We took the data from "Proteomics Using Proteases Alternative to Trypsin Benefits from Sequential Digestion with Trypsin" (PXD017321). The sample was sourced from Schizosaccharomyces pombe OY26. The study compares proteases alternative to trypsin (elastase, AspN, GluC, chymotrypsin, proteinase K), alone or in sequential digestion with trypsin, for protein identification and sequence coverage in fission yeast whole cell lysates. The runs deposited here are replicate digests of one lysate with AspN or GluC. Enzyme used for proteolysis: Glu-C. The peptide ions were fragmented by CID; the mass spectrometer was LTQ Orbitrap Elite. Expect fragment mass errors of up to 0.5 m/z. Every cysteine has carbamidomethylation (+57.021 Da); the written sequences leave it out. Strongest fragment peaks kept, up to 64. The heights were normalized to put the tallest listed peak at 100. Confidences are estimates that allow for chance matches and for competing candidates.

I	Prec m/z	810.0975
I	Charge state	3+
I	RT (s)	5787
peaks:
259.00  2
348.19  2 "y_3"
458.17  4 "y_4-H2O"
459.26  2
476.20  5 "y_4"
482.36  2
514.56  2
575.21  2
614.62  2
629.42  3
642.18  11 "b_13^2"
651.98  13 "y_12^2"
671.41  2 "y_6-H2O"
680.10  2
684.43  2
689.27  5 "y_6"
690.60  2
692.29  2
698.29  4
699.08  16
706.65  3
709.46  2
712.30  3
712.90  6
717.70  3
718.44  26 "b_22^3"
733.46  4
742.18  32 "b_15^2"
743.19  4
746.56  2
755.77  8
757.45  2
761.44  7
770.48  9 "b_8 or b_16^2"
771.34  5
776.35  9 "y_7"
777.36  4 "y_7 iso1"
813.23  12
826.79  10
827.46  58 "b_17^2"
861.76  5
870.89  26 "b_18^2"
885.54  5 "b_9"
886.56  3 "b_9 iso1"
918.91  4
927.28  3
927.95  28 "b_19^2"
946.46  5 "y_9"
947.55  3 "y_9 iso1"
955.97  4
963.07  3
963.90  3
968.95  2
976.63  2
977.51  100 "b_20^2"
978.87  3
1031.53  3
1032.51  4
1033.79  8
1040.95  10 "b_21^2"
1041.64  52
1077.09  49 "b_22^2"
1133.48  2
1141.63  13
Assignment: SGRVLSIGDGIARISGLSNVQAEE
How sure: very high
Molecular formula: C101H174N32O37
Precursor mass error: -0.5 ppm
Bonds covered: 10 of 23
Taxon: Schizosaccharomyces pombe
Neutral mass: 2427.271 Da
Residues whose order the peaks leave open: S1-D9, G10-A12, I14-S15, G16-L17